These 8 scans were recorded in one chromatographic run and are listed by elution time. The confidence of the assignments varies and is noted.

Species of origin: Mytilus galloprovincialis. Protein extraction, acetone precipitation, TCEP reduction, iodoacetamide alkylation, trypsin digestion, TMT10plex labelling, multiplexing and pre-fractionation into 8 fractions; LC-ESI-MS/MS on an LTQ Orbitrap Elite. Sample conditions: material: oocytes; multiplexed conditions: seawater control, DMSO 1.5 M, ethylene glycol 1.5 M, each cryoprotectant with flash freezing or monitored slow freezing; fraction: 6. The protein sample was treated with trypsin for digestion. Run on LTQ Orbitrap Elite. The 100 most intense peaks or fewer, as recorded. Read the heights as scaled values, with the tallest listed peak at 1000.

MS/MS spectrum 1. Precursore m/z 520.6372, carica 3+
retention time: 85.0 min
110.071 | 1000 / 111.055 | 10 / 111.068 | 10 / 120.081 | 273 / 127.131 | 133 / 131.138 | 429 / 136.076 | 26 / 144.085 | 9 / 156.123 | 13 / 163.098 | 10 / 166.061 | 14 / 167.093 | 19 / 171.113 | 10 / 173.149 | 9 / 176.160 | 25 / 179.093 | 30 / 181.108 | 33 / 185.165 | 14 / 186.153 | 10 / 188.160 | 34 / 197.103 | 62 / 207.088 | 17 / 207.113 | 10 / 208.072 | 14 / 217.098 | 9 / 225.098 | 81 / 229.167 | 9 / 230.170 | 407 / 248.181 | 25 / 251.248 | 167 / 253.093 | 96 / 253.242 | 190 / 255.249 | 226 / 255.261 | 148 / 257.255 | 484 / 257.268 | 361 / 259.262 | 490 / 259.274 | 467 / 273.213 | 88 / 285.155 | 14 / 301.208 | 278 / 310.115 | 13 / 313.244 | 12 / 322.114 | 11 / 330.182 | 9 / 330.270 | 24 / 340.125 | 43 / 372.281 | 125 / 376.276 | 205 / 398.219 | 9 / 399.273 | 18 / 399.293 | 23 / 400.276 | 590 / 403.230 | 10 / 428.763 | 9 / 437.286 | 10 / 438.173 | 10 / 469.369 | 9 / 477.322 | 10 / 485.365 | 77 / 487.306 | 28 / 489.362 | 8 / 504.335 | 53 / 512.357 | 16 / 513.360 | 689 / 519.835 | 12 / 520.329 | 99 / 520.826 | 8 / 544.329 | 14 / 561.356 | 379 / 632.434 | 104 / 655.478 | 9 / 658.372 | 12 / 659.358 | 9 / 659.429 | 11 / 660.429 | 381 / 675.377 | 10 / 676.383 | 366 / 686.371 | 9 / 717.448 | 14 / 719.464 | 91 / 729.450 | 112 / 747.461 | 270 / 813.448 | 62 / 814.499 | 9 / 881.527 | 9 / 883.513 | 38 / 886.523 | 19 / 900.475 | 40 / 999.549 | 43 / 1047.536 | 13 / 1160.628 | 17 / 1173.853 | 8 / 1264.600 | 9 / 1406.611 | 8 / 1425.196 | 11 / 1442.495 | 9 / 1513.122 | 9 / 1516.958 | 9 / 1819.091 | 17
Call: (+229.16)-AVLFSHN(+0.98)GQK(+229.16) (prob. 0.99)
PTMs: a TMT 6/10/11-plex tag on the N-terminus, deamidation on N7 and a TMT 6/10/11-plex tag on K10
Share of listed intensity explained: 66%
Protein: VWFD domain-containing protein (MGAL_10B075027, A0A8B6DL53)
Species: Mytilus galloprovincialis
Peak annotations: 376.276 (y1), 504.335 (y2), 561.356 (y3), 676.383 (y4), 813.448 (y5), 900.475 (y6), 1047.536 (y7), 1160.628 (y8), 301.208 (b1), 400.276 (b2), 513.360 (b3), 660.429 (b4), 747.461 (b5), 999.549 (b7), 487.306 (y2-NH3), 544.329 (y3-NH3), 658.372 (y4-H2O), 659.358 (y4-NH3), 330.182 (y4-NH3++), 729.450 (b5-H2O), 273.213 (a1), 372.281 (a2), 485.365 (a3), 632.434 (a4), 719.464 (a5), 197.103 (internal-SH-CO), 207.088 (internal-SH-H2O), 225.098 (internal-SH), 253.093 (internal-HN(+0.98)), 310.115 (internal-HN(+0.98)G), 322.114 (internal-SHN(+0.98)-H2O), 340.125 (internal-SHN(+0.98)), 438.173 (internal-HN(+0.98)GQ), 110.071 (imm H), 120.081 (imm F), 230.170 (cleaved tag), 127.131 (reporter), 131.138 (reporter)

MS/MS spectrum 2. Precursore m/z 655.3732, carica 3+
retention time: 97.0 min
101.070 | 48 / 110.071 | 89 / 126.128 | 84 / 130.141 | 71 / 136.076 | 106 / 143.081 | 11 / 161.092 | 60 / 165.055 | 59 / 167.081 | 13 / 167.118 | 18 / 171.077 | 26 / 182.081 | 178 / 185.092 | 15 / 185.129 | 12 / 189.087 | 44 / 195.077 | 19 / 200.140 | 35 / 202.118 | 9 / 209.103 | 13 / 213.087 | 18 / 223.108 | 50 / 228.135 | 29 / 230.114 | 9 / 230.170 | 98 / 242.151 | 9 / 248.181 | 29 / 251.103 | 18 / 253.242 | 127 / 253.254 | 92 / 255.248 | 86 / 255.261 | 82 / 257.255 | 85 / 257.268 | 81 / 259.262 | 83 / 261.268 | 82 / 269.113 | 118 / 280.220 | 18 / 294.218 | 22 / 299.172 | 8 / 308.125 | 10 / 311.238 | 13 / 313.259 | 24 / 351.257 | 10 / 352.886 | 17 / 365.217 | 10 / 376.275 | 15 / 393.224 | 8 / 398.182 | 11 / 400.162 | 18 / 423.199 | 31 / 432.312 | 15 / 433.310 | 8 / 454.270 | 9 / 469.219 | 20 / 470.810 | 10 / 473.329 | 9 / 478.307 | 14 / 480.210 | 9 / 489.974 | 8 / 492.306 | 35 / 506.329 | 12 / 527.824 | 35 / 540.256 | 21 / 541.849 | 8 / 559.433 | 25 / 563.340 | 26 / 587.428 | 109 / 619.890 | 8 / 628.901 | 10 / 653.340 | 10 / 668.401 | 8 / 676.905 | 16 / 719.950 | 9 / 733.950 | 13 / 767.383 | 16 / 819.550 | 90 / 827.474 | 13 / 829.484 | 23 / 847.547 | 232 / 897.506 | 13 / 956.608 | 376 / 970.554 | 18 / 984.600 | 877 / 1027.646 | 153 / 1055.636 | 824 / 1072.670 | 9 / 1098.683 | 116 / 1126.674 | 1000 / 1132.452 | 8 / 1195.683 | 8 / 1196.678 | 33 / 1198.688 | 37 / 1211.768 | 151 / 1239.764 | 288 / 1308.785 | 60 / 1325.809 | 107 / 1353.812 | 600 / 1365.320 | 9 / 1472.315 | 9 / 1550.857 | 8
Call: (+229.16)-K(+229.16)PYHAALNIQTSY (prob. 0.99)
PTMs: a TMT 6/10/11-plex tag on the N-terminus and a TMT 6/10/11-plex tag on K1
Share of listed intensity explained: 79%
Peak annotations: 182.081 (y1), 269.113 (y2), 587.428 (b1), 294.218 (b1++), 847.547 (b3), 984.600 (b4), 1055.636 (b5), 1126.674 (b6), 1239.764 (b7), 1353.812 (b8), 733.950 (b9++), 251.103 (y2-H2O), 480.210 (y4-H2O), 668.401 (b8-H2O++), 559.433 (a1), 819.550 (a3), 956.608 (a4), 1027.646 (a5), 1098.683 (a6), 1211.768 (a7), 1325.809 (a8), 143.081 (internal-AA), 161.092 (internal-TS-CO), 171.077 (internal-TS-H2O), 185.129 (internal-AL), 189.087 (internal-TS), 200.140 (internal-LN-CO), 202.118 (internal-QT-CO), 209.103 (internal-HA), 228.135 (internal-LN), 230.114 (internal-QT), 242.151 (internal-IQ), 299.172 (internal-ALN), 393.224 (internal-HAAL), 398.182 (internal-PYH), 469.219 (internal-PYHA), 540.256 (internal-PYHAA), 653.340 (internal-PYHAAL), 101.070 (imm Q), 110.071 (imm H), 136.076 (imm Y), 230.170 (cleaved tag), 126.128 (reporter), 130.141 (reporter)

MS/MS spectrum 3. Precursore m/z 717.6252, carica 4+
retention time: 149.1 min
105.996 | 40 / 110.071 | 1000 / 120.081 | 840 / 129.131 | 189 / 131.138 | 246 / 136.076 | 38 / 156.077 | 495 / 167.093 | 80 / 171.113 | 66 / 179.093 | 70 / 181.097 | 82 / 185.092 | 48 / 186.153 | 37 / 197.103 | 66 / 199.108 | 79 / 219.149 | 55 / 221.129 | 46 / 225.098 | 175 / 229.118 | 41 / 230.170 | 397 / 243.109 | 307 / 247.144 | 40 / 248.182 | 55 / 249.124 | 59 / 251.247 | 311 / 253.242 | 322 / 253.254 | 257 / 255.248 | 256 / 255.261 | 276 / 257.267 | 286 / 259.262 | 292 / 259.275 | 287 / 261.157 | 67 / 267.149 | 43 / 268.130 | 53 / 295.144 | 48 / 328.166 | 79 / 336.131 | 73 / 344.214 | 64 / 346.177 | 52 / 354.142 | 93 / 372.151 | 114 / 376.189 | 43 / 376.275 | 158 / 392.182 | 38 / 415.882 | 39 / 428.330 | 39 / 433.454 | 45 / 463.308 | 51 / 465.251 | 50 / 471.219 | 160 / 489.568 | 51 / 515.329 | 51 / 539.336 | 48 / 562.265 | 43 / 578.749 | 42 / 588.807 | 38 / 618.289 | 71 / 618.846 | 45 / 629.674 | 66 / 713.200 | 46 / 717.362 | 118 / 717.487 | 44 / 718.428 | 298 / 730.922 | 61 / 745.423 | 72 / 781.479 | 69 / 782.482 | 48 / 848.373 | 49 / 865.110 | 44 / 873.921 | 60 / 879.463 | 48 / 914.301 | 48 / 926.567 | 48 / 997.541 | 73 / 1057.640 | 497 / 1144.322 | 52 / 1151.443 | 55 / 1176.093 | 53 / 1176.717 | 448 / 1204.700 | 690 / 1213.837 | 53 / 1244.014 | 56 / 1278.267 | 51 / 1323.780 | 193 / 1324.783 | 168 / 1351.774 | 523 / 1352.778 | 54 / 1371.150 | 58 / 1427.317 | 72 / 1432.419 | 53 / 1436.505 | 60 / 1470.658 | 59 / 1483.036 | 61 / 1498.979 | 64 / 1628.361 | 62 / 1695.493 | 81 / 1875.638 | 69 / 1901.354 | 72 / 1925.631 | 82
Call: (+229.16)-NLK(+229.16)ENFFHSEISPTFFVESH (prob. 0.90)
PTMs: a TMT 6/10/11-plex tag on the N-terminus and a TMT 6/10/11-plex tag on K3
Share of listed intensity explained: 56%
Protein: Vitellogenin (MGAL_10B083961, A0A8B6F3S5)
Species: Mytilus galloprovincialis
Peak annotations: 156.077 (y1), 243.109 (y2), 372.151 (y3), 471.219 (y4), 618.289 (y5), 344.214 (b1), 1057.640 (b5), 1204.700 (b6), 1351.774 (b7), 225.098 (y2-H2O), 354.142 (y3-H2O), 926.567 (b4-NH3), 1176.717 (a6), 1323.780 (a7), 171.113 (internal-PT-CO), 181.097 (internal-PT-H2O), 185.092 (internal-SP), 199.108 (internal-PT), 219.149 (internal-FV-CO), 221.129 (internal-TF-CO), 229.118 (internal-VE), 247.144 (internal-FV), 249.124 (internal-TF), 267.149 (internal-FF-CO), 295.144 (internal-FF), 328.166 (internal-PTF-H2O), 346.177 (internal-PTF), 376.189 (internal-FVE), 110.071 (imm H), 120.081 (imm F), 230.170 (cleaved tag), 129.131 (reporter), 131.138 (reporter), 1324.783 (a7 isotope), 1352.778 (b7 isotope)

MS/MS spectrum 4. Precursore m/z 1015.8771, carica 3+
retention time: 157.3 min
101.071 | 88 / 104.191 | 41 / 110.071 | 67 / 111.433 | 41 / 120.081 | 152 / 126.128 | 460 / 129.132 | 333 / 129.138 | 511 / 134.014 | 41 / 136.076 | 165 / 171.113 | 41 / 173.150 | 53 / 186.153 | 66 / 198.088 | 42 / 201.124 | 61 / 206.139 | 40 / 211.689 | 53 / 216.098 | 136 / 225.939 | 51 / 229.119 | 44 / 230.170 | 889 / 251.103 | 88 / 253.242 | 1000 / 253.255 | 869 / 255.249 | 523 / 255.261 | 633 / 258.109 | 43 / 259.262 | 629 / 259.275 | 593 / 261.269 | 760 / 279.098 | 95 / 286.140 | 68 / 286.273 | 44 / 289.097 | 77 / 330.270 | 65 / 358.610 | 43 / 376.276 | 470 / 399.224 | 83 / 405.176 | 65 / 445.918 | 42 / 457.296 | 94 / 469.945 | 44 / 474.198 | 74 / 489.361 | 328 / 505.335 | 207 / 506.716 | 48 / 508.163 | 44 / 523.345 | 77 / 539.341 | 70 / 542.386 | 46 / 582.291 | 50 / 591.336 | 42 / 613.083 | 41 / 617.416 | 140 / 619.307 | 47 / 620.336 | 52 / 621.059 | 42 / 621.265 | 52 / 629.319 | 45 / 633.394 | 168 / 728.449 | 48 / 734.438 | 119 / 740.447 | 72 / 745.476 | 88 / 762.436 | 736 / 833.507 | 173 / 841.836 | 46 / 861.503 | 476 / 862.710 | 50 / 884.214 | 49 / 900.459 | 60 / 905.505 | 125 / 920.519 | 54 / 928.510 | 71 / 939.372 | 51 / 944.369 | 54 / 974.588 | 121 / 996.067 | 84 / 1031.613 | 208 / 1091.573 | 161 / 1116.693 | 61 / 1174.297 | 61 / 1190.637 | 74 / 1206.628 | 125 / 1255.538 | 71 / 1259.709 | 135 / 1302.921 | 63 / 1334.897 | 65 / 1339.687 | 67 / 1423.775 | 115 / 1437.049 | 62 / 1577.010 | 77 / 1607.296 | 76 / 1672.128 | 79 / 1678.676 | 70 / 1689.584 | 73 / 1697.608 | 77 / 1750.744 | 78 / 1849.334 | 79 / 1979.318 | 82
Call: K(+229.16)FQEVIGIDYSQAFVDAC(+57.02)QQLK(+229.16) (prob. 0.98)
PTMs: a TMT 6/10/11-plex tag on K1, carbamidomethylation on C18 and a TMT 6/10/11-plex tag on K22
Share of listed intensity explained: 42%
Peak annotations: 376.276 (y1), 489.361 (y2), 617.416 (y3), 745.476 (y4), 905.505 (y5), 1091.573 (y7), 1190.637 (y8), 505.335 (b2), 633.394 (b3), 762.436 (b4), 861.503 (b5), 974.588 (b6), 1031.613 (b7), 1259.709 (b9), 728.449 (y4-NH3), 330.270 (a1), 734.438 (a4), 833.507 (a5), 286.140 (internal-GID), 399.224 (internal-EVIG), 405.176 (internal-FQE), 101.071 (imm Q), 120.081 (imm F), 136.076 (imm Y), 230.170 (cleaved tag), 126.128 (reporter), 129.132 (reporter), 129.138 (reporter)

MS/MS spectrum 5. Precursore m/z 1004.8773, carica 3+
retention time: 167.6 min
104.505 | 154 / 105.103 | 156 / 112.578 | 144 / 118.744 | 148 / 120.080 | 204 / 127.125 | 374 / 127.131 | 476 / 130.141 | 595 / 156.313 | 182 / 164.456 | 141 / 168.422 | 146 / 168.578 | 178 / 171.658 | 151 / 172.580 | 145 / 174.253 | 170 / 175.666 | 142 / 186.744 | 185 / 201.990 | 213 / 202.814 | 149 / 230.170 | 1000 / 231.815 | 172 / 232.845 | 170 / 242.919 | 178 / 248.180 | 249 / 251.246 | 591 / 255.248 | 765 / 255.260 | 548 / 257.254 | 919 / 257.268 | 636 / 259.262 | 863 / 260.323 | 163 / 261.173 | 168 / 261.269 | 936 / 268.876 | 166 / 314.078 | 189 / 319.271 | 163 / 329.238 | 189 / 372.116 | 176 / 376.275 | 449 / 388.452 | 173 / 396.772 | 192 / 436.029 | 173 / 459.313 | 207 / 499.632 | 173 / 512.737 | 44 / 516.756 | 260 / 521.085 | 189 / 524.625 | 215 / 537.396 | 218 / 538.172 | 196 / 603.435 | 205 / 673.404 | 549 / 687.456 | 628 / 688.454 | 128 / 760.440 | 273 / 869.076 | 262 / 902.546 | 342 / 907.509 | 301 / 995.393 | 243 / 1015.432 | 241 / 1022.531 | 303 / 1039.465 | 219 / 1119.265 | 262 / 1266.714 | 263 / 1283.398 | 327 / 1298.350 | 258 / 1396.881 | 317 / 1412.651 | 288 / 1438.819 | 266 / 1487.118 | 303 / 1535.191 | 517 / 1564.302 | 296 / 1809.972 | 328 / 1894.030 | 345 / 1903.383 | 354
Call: (+229.16)-VTGSVSFDSTN(+0.98)GVQSTISLNTPLTK(+229.16) (prob. 0.80); other (prob. 0.20)
Peak annotations: 376.275 (y1), 687.456 (y4), 902.546 (y6), 329.238 (b1), 673.404 (b5), 760.440 (b6), 907.509 (b7), 1022.531 (b8), 459.313 (a3), 120.080 (imm F), 230.170 (cleaved tag), 127.125 (reporter), 127.131 (reporter), 130.141 (reporter), 688.454 (y4 isotope)

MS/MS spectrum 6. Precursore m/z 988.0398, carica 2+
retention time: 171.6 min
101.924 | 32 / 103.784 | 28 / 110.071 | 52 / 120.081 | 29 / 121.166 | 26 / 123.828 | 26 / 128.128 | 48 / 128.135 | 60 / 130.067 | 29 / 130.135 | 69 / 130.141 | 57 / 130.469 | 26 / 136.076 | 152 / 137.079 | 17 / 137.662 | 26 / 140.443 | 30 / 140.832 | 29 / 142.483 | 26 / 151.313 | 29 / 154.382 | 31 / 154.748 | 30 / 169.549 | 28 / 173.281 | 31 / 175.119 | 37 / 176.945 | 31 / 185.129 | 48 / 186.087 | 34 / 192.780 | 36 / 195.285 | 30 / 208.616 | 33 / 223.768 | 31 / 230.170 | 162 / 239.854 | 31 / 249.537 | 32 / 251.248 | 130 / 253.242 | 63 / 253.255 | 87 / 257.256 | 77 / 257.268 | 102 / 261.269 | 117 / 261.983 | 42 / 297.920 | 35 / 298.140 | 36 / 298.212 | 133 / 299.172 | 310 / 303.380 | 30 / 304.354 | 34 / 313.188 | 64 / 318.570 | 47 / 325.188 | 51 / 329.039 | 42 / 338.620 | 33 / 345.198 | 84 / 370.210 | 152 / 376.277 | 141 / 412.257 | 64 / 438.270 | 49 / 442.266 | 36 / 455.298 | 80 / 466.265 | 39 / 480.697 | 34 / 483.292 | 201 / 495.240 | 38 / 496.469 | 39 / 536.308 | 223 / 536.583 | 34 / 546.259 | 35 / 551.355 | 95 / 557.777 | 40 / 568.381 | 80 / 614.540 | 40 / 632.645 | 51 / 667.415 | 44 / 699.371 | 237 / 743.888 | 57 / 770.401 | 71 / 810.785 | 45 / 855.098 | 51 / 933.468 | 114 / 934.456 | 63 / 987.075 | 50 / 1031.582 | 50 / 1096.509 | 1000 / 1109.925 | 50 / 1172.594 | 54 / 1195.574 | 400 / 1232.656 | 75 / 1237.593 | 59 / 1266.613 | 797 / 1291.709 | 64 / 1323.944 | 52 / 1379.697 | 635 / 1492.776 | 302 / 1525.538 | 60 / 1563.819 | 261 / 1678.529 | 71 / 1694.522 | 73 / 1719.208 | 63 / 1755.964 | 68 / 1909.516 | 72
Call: IGQLALIAVPAEFTTMSGR (prob. 0.90)
PTMs: none
Share of listed intensity explained: 52%
Protein: Neutral ceramidase (MGAL_10B062732, A0A8B6BSA5)
Species: Mytilus galloprovincialis
Peak annotations: 175.119 (y1), 1096.509 (y10), 1195.574 (y11), 1266.613 (y12), 1379.697 (y13), 1492.776 (y14), 1563.819 (y15), 299.172 (b3), 412.257 (b4), 483.292 (b5), 466.265 (b5-NH3), 455.298 (a5), 185.129 (internal-LA), 186.087 (internal-GQ), 298.140 (internal-PAE), 298.212 (internal-LAL), 313.188 (internal-QLA), 370.210 (internal-GQLA), 546.259 (internal-PAEFT), 120.081 (imm F), 128.128 (reporter), 128.135 (reporter), 130.135 (reporter), 130.141 (reporter)

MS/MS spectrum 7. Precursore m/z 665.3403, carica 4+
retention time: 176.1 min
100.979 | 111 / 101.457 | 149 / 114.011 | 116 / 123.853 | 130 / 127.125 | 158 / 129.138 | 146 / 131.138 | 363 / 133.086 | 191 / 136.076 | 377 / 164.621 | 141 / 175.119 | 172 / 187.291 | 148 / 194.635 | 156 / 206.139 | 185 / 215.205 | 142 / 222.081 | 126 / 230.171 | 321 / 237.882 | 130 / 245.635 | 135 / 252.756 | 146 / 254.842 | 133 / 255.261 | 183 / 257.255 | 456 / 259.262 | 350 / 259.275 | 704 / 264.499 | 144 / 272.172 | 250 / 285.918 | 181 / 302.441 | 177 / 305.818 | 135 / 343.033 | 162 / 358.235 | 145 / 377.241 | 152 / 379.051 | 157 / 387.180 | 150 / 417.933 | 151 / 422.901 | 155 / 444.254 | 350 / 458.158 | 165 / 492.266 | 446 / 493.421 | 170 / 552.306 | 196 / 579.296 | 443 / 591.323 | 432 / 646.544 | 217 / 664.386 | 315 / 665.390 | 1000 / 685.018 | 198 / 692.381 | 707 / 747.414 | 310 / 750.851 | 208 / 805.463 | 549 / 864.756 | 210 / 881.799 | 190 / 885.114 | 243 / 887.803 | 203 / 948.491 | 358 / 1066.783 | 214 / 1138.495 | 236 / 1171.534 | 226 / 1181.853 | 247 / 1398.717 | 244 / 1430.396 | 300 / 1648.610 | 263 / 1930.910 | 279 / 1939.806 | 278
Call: (+229.16)-FDSILTNIGN(+0.98)GYNANSGVFTAPR (prob. 0.70); (+229.16)-FDSILTN(+0.98)IGNGYNANSGVFTAPR (prob. 0.10); (+229.16)-FDSILTNIGNGYN(+0.98)ANSGVFTAPR (prob. 0.10)
Peak annotations under the best match: 175.119 (y1), 272.172 (y2), 444.254 (y4), 591.323 (y5), 747.414 (y7), 948.491 (y9), 377.241 (b1), 492.266 (b2), 579.296 (b3), 692.381 (b4), 805.463 (b5), 664.386 (a4), 136.076 (imm Y), 230.171 (cleaved tag), 127.125 (reporter), 129.138 (reporter), 131.138 (reporter)

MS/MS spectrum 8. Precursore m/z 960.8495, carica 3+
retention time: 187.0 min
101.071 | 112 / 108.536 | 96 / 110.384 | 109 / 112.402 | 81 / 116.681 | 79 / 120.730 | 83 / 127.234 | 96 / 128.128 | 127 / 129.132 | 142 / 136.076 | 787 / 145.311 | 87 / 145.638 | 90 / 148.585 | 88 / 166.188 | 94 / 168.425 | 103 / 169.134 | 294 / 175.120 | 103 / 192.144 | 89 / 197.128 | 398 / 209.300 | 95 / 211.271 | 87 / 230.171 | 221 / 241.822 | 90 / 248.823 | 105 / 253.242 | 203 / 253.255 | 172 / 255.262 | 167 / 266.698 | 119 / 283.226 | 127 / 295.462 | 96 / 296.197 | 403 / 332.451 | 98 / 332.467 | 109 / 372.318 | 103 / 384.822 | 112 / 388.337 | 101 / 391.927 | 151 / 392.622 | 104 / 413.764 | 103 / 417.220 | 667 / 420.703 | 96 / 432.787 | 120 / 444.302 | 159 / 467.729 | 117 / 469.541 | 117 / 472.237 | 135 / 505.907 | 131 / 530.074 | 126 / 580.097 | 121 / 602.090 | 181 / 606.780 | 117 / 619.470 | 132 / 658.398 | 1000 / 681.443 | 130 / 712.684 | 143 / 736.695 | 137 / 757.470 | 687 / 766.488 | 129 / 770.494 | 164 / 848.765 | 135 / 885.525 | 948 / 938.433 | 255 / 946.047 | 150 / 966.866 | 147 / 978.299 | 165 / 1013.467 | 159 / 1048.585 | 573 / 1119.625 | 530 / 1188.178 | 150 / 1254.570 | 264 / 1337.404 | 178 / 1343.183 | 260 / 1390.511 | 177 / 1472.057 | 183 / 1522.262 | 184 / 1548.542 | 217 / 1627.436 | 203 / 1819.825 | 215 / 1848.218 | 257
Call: (+229.16)-TIVDVQYAPVVVISQTTSAFDGQGR (prob. 0.90)
PTMs: a TMT 6/10/11-plex tag on the N-terminus
Share of listed intensity explained: 44%
Protein: Hemicentin (MGAL_10B047027, A0A8B6FU41)
Species: Mytilus galloprovincialis
Peak annotations: 175.120 (y1), 417.220 (y4), 938.433 (y9), 1254.570 (y12), 444.302 (b2), 658.398 (b4), 757.470 (b5), 885.525 (b6), 1048.585 (b7), 1119.625 (b8), 296.197 (internal-PVV), 101.071 (imm Q), 136.076 (imm Y), 230.171 (cleaved tag), 128.128 (reporter), 129.132 (reporter)